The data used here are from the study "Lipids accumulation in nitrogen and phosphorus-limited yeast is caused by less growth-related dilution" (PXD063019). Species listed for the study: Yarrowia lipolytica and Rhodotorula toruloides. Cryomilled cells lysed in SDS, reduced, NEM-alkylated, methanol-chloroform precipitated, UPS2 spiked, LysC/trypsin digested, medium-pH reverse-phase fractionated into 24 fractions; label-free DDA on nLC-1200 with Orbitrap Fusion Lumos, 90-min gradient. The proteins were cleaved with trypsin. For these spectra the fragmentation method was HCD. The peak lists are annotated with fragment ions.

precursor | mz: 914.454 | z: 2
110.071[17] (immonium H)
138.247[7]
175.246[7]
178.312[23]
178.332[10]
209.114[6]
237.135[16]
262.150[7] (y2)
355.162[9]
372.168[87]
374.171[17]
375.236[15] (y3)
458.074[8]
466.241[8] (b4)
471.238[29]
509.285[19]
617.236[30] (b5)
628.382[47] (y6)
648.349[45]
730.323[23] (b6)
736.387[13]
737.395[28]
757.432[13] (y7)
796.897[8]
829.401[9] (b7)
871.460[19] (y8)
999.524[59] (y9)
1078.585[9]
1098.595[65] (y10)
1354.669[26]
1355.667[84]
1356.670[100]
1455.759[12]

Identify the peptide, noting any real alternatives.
{"HTLNC[+47.9847]LVQNEPGVLSR": "90%"}

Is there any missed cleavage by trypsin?
Count: 0.

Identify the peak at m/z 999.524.
m/z 999.524, ion y9, the last 9 residues (QNEPGVLSR), charge 1+.

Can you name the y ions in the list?
y2, y3, y6, y7, y8, y9 and y10.

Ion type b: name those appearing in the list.
b4, b5, b6 and b7.